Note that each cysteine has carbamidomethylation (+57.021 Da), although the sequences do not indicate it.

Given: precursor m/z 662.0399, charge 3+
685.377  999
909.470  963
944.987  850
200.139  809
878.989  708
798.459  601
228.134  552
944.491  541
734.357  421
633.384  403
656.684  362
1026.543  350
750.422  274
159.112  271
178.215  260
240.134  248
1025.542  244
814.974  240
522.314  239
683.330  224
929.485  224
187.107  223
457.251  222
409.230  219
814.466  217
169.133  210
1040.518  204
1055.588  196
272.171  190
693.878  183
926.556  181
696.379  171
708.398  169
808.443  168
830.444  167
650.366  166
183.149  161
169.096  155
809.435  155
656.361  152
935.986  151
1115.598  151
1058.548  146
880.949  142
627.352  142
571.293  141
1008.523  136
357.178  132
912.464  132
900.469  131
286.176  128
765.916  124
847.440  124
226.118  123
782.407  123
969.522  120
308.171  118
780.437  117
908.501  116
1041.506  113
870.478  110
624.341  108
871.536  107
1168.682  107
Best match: NIEKISMLEKIYIHPR
ID confidence: confident, 99%
Chemical formula: C90H150N24O24S
Precursor mass error: +0.2 ppm
Matched intensity: 39%
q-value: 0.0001
Fragment assignments: b6 685.377 | a2 200.139 | y14^2+ 878.989 | y6 798.459 | b2 228.134 | y12^2+ 750.422 | y13^2+ iso1 814.974 | y4 522.314 | y3 409.230 | y13^2+ 814.466 | y8 1055.588 | y2 272.171 | y11^2+ 693.878 | y7 926.556 | b11^2+ 650.366 | precursor-17^3+ 656.361 | b9 1058.548 | b3 357.178 | y14-17^2+ 870.478 | y9 1168.682

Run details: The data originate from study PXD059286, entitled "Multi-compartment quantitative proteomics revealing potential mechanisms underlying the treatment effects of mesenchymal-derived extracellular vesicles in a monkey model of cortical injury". Sample organism: Macaca mulatta. Experimental condition: material: depleted plasma; health: cortical injury of primary motor cortex; time: 14 days after injury (before second infusion). Peptides were generated by digestion with trypsin. For these measurements the instrument was Orbitrap Fusion Lumos and fragmentation was done by HCD.